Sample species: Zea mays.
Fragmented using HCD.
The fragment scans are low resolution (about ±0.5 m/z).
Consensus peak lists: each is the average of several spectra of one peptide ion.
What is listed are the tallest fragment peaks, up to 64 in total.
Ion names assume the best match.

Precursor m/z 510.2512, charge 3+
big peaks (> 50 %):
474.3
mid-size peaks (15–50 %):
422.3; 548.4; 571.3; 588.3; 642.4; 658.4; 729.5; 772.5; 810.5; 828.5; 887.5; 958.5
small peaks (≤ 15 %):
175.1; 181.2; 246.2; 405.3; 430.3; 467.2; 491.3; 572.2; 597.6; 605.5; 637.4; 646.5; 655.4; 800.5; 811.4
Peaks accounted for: y4+ (474.3); y13+++ (491.3); y10++ (548.4); b5+ (571.3); b5+ 13C (572.2); y5+ (588.3); b6+ (642.4); b7+ (729.5); y7+ (800.5); b8-H2O+ (810.5); b8-H2O+ 13C (811.4); b8+ (828.5); y8+ (887.5); y9+ (958.5)
Sequence: GYNVHASVLNPDDK
Estimated confidence: 0.99
Could also be: none close
Modified residues: none
Formula: C66H101N19O23
Bonds covered: 8 of 13
Residues whose order the peaks leave open: Y2-V4, P11-K14